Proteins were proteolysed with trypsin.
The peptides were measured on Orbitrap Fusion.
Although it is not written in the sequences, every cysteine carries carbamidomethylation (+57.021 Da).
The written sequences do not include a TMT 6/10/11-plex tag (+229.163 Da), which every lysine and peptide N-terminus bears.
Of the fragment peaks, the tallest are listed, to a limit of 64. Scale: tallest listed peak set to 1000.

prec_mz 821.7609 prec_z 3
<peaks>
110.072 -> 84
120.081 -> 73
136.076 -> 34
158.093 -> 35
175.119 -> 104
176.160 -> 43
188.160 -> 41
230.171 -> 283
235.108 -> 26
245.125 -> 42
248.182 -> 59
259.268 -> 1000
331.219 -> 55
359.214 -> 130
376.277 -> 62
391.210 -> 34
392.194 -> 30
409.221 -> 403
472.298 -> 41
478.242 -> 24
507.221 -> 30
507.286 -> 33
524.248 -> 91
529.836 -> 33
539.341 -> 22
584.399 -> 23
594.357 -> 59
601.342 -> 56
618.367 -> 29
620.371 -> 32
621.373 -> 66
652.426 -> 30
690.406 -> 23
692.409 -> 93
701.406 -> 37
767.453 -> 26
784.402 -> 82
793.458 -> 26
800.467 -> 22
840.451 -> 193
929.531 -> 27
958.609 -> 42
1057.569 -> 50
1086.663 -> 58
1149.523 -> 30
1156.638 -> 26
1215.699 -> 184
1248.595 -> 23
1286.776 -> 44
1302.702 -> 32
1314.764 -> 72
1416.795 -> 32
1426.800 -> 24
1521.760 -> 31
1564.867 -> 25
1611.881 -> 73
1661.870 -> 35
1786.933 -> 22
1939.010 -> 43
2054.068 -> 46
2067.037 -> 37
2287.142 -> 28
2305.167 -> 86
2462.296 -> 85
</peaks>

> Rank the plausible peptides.
ELEKQEVSYDLFN[Deamidated]FSR
Probability correct: 99%
Next best: none close

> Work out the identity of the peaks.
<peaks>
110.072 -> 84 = n/a
120.081 -> 73 = imm. F
136.076 -> 34 = imm. Y
158.093 -> 35 = y1-NH3+
175.119 -> 104 = y1+
176.160 -> 43 = n/a
188.160 -> 41 = n/a
230.171 -> 283 = tag ion
235.108 -> 26 = internal FS
245.125 -> 42 = y2-NH3+
248.182 -> 59 = n/a
259.268 -> 1000 = n/a
331.219 -> 55 = a1+
359.214 -> 130 = b1+
376.277 -> 62 = n/a
391.210 -> 34 = y3-H2O+
392.194 -> 30 = y3-NH3+
409.221 -> 403 = y3+
472.298 -> 41 = b2+
478.242 -> 24 = n/a
507.221 -> 30 = y4-NH3+
507.286 -> 33 = n/a
524.248 -> 91 = y4+
529.836 -> 33 = n/a
539.341 -> 22 = n/a
584.399 -> 23 = n/a
594.357 -> 59 = n/a
601.342 -> 56 = b3+
618.367 -> 29 = n/a
620.371 -> 32 = n/a
621.373 -> 66 = n/a
652.426 -> 30 = n/a
690.406 -> 23 = n/a
692.409 -> 93 = n/a
701.406 -> 37 = b8++
767.453 -> 26 = n/a
784.402 -> 82 = y6+
793.458 -> 26 = n/a
800.467 -> 22 = n/a
840.451 -> 193 = b10++
929.531 -> 27 = n/a
958.609 -> 42 = b4+
1057.569 -> 50 = n/a
1086.663 -> 58 = b5+
1149.523 -> 30 = y9+
1156.638 -> 26 = n/a
1215.699 -> 184 = b6+
1248.595 -> 23 = y10+
1286.776 -> 44 = a7+
1302.702 -> 32 = n/a
1314.764 -> 72 = b7+
1416.795 -> 32 = n/a
1426.800 -> 24 = n/a
1521.760 -> 31 = n/a
1564.867 -> 25 = b9+
1611.881 -> 73 = n/a
1661.870 -> 35 = b10-H2O+
1786.933 -> 22 = n/a
1939.010 -> 43 = n/a
2054.068 -> 46 = n/a
2067.037 -> 37 = n/a
2287.142 -> 28 = n/a
2305.167 -> 86 = n/a
2462.296 -> 85 = n/a
</peaks>